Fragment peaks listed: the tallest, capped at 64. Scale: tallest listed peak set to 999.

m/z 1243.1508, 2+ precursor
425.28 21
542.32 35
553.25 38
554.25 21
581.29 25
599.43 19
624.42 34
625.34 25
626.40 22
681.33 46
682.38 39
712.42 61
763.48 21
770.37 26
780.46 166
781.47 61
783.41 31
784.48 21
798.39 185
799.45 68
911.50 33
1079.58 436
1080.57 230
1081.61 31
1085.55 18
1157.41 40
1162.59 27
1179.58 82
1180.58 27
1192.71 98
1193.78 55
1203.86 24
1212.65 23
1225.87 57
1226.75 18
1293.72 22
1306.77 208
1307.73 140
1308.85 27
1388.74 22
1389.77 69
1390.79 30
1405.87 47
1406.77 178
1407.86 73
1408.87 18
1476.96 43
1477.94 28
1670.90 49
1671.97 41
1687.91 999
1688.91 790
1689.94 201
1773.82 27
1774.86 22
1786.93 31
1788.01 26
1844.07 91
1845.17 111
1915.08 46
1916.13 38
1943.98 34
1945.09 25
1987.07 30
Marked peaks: 542.32 = y4, 553.25 = b7-H2O, 624.42 = b8-H2O, 681.33 = b9-H2O, 712.42 = y6, 770.37 = a10, 780.46 = b10-H2O, 783.41 = y7, 798.39 = b10, 799.45 = b10 13C, 911.50 = y8, 1079.58 = y10, 1162.59 = b14-NH3, 1179.58 = b14, 1180.58 = b14 13C, 1192.71 = y11, 1193.78 = y11 13C, 1293.72 = b15, 1306.77 = y12, 1307.73 = y12 13C, 1389.77 = b16-NH3, 1390.79 = b16-NH3 13C, 1405.87 = y13, 1406.77 = b16, 1407.86 = b16 13C, 1476.96 = y14, 1477.94 = y14 13C, 1670.90 = y16-NH3, 1671.97 = y16-NH3 13C, 1687.91 = y16, 1688.91 = y16 13C, 1773.82 = b20, 1774.86 = b20 13C, 1786.93 = y17, 1788.01 = y17 13C, 1844.07 = y18, 1845.17 = y18 13C, 1915.08 = y19, 1943.98 = b22, 1945.09 = b22 13C
Candidate: TAGAAQAAGVPNAVNLPAQAGLGYFR (99%)
Formula: C110H173N33O33
Theoretical neutral mass: 2484.2874 Da
Share of listed intensity explained: 81%
Bonds covered: 13 of 25
Taxon: Mycobacterium tuberculosis
Precursor neutral mass: 2484.287 Da
Order not fixed by the main ion series: T1-A7, P11-N12, P17-A18, G21-L22, G23-R26

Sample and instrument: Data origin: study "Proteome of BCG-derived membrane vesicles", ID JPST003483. This sample is of Mycobacterium tuberculosis variant bovis BCG origin. Sample details: strain: BCG; material: membrane vesicles; extract: SDS-PAGE in-gel tryptic digest. Cleavage enzyme: trypsin. The instrument used was LTQ Orbitrap Velos Pro. Fragment m/z values are accurate only to about 0.5.